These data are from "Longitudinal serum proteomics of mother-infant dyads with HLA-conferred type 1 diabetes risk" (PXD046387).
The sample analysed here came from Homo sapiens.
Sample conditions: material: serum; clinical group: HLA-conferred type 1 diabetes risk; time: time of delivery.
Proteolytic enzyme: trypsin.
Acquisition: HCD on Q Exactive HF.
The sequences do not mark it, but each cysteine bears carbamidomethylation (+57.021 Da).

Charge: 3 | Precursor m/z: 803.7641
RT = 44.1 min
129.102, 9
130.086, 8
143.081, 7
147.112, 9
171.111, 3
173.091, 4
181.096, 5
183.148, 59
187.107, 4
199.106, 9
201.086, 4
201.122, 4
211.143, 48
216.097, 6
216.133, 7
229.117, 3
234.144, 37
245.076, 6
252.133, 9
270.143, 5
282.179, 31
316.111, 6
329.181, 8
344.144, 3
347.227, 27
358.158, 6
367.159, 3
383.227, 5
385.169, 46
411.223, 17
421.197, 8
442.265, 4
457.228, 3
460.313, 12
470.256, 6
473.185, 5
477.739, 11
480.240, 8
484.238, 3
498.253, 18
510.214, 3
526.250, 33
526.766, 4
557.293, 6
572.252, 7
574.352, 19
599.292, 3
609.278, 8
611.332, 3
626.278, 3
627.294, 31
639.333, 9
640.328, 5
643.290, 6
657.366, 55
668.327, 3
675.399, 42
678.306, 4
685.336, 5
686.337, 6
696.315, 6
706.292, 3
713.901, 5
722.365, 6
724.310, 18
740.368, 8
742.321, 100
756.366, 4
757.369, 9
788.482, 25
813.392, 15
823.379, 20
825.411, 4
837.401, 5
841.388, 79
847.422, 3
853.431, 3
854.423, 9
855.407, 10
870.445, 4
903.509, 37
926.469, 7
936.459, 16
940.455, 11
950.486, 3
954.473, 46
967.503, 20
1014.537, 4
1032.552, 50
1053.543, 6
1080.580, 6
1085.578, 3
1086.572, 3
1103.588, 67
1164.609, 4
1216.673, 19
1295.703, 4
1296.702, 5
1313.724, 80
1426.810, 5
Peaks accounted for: nothing assigned
Possible peptides: not identified
Measured neutral mass: 2408.270 Da